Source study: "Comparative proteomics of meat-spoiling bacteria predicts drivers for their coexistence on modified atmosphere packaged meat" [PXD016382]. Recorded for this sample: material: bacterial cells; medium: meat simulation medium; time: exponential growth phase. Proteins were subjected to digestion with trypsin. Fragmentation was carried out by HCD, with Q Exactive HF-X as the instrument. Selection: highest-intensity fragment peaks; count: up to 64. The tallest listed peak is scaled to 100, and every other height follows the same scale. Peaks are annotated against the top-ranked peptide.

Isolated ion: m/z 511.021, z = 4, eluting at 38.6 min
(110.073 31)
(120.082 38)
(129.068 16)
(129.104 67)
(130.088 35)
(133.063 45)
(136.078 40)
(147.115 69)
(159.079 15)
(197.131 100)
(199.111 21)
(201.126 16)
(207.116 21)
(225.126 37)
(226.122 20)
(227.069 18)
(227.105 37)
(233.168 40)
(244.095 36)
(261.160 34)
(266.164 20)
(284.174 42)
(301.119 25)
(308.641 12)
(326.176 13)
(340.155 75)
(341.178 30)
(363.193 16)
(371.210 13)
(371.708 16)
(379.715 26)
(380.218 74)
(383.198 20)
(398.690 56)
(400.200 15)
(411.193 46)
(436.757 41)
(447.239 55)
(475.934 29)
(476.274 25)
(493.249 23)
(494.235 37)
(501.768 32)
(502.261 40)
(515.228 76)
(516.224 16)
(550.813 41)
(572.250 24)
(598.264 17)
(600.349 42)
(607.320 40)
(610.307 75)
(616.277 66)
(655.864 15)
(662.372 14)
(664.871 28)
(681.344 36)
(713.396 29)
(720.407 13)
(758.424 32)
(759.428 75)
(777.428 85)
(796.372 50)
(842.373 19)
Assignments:
ion	m/z
y1-H2O+	129.10
y1-NH3+	130.09
y1+	147.12
y2+	261.16
b6++	308.64
int. PEV	326.18
b4+	400.20
y7++	436.76
y12+++	475.93
b5+	515.23
y9++	550.81
b6-H2O+	598.26
y10++	600.35
b6+	616.28
y11-H2O++	655.86
y11++	664.87
y12++	713.40
b8+	842.37
Leading candidate: GRADDTPEVIDNRLEVNK
Confidence: 0.99
Molecular formula: C84H141N27O32 | Intensity explained: 28% | Bonds covered: 9 of 17 | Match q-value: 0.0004 | Measured neutral mass: 2040.055 Da
Probably mixed in: DQGLIMTDK, 2+, precursor 510.76. Ions: b2+ 244.10, b3+ 301.12, y3+ 363.19, y4+ 494.24, y5+ 607.32, y6+ 720.41, y7+ 777.43